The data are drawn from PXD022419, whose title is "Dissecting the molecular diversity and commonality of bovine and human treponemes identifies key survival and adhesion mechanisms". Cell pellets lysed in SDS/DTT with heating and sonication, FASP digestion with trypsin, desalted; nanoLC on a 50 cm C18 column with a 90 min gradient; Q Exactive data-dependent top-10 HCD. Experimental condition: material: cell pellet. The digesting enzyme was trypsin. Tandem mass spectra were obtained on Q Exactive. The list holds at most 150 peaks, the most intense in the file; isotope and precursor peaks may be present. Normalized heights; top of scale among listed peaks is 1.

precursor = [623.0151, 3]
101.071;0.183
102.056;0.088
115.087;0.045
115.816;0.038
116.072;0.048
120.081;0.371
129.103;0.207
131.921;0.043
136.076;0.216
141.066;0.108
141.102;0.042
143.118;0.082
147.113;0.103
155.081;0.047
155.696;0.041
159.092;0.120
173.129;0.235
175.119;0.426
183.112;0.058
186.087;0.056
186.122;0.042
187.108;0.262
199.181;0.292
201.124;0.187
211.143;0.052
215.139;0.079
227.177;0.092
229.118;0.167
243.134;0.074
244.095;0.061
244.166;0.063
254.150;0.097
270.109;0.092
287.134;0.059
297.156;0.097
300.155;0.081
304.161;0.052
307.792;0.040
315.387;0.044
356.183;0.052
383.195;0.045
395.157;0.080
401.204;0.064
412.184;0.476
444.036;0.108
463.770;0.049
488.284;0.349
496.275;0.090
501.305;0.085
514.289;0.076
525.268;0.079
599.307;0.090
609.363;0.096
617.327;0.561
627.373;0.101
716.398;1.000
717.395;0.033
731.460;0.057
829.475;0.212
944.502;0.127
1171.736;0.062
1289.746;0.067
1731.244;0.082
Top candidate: LLGTELPAQDIVEALER, 0.99
Formula: C82H139N21O28; Bonds covered: 10 of 16; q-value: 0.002; Source protein: Phenylalanine--tRNA ligase beta subunit (pheT, A0AA87NP38); Position in protein: 312-328; Precursor neutral mass: 1866.023 Da
Matched peaks:
101.071  immonium Q
102.056  immonium E
175.119  y1
199.181  a2
201.124  internal-DI-CO
211.143  internal-LP
215.139  internal-EL-CO
227.177  b2
229.118  internal-DI
243.134  internal-EL
244.095  internal-QD
287.134  y2-NH3
297.156  internal-PAQ
300.155  internal-VEA
304.161  y2
401.204  internal-LGTE
412.184  internal-PAQD
488.284  y4
496.275  b5-H2O
514.289  b5
525.268  internal-PAQDI
609.363  b6-H2O
617.327  y5
627.373  b6
716.398  y6
717.395  y6 iso1
829.475  y7
944.502  y8